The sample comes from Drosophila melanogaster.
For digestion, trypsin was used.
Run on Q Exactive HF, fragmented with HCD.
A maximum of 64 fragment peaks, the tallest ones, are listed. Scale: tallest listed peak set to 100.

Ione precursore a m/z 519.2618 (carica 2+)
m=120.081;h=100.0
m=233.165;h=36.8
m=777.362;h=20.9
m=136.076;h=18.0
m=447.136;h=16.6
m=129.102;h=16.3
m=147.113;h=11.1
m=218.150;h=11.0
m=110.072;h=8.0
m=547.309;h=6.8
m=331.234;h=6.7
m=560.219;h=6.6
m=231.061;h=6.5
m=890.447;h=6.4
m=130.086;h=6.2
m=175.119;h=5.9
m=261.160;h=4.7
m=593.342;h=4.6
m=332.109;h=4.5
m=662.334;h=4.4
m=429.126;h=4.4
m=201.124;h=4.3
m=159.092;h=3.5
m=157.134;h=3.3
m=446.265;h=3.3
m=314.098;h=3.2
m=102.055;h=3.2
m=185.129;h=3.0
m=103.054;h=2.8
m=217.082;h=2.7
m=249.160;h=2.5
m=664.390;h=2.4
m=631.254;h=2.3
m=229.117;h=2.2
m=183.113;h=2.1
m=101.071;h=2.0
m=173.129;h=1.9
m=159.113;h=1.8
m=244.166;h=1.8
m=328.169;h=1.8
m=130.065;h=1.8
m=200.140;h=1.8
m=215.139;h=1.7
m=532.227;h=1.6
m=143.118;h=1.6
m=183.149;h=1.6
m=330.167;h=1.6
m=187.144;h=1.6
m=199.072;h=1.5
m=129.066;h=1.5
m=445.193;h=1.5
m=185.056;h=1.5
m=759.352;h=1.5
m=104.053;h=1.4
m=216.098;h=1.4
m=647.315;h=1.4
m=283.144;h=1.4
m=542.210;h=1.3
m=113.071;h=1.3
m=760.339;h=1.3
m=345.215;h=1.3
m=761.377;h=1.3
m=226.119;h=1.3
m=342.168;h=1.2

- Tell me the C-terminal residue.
  The residue is lysine (K).

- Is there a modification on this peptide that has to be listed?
  Yes. Present: deamidation on N3.

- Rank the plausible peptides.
  FLN[Deamidated]DTDIAK
Certainty: firm

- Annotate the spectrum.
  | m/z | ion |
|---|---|
| 120.081 | immonium F |
| 233.165 | a2 |
| 777.362 | y7 |
| 447.136 | internal N[Deamidated]DTD |
| 129.102 | y1-H2O |
| 147.113 | y1 |
| 218.150 | y2 |
| 547.309 | y5 |
| 331.234 | y3 |
| 231.061 | internal N[Deamidated]D |
| 890.447 | y8 |
| 130.086 | y1-NH3 |
| 261.160 | b2 |
| 332.109 | internal N[Deamidated]DT |
| 662.334 | y6 |
| 201.124 | y2-NH3 |
| 157.134 | internal IA-CO |
| 446.265 | y4 |
| 314.098 | internal N[Deamidated]DT-H2O |
| 185.129 | internal IA |
| 217.082 | internal DT |
| 229.117 | internal LN[Deamidated] |
| 200.140 | y2-H2O |
| 330.167 | internal TDI |
| 199.072 | internal DT-H2O |
| 445.193 | internal LN[Deamidated]DT |
| 759.352 | y7-H2O |
| 760.339 | y7-NH3 |

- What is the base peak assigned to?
  The m/z 120.081 peak is immonium F, meaning the immonium ion of phenylalanine.